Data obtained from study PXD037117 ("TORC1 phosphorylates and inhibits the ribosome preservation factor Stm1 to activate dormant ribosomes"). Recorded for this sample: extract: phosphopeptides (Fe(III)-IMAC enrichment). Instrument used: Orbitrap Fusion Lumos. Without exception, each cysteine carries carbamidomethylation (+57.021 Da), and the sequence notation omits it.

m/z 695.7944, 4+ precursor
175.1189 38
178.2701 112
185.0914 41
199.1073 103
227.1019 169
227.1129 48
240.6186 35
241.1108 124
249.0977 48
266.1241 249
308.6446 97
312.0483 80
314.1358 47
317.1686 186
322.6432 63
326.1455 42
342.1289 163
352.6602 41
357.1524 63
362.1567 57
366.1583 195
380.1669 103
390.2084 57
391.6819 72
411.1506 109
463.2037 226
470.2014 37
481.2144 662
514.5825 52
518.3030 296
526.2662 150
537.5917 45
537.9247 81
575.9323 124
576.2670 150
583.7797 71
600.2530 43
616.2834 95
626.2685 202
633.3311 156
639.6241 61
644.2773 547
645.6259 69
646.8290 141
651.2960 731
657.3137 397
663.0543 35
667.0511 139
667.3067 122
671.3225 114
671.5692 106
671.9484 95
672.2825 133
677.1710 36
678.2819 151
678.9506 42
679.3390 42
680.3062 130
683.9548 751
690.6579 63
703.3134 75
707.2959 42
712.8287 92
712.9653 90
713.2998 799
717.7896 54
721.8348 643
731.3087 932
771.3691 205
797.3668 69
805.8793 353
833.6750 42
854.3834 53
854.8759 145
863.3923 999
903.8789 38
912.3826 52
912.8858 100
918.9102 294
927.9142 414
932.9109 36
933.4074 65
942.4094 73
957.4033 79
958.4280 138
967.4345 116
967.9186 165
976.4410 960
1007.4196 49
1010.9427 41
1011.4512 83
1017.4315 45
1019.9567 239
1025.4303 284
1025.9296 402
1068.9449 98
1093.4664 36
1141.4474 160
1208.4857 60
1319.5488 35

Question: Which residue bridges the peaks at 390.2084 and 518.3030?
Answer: The step is 128.0946; lysine (K) has residue mass 128.0950 and matches it.

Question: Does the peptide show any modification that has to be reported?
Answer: Yes, list phosphorylation on S10.

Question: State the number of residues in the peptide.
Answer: Residue count: 22.

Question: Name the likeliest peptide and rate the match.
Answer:
1) HQNTYSPEDS(ph)VEFDRFDDKQSR | high

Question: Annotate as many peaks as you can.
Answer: {"175.1189": "y1", "185.0914": "internal SP", "199.1073": "internal PE-CO", "227.1019": "internal PE", "241.1108": "b4++", "249.0977": "b2-NH3", "266.1241": "b2", "314.1358": "internal SPE", "317.1686": "y5++", "322.6432": "b5++", "342.1289": "internal PED", "357.1524": "b6-H2O++", "362.1567": "b3-H2O", "366.1583": "b6++", "380.1669": "b3", "390.2084": "y3", "463.2037": "b4-H2O", "470.2014": "b8-H2O++", "481.2144": "b4", "514.5825": "y12+++", "518.3030": "y4", "526.2662": "y8++", "583.7797": "y9++", "616.2834": "a5", "626.2685": "b5-H2O", "633.3311": "y5", "644.2773": "b5", "657.3137": "y10++", "683.9548": "y16+++", "703.3134": "a6", "712.8287": "y11-H2O++", "712.9653": "y17+++", "713.2998": "b6-H2O", "721.8348": "y11++", "731.3087": "b6", "771.3691": "y12++", "805.8793": "y13-H3PO4++", "854.8759": "y13++", "863.3923": "y14-H3PO4++", "912.3826": "y14++", "912.8858": "y14++ isotope", "927.9142": "y15-H3PO4++", "957.4033": "b8", "967.9186": "b16-H3PO4++", "976.4410": "y16-H3PO4++", "1019.9567": "y17-H3PO4++", "1025.4303": "y16++", "1025.9296": "y16++ isotope", "1068.9449": "y17++", "1141.4474": "b10-H3PO4"}

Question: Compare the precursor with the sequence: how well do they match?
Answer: The m/z should be 695.7951 in theory, so the error is -0.9 ppm.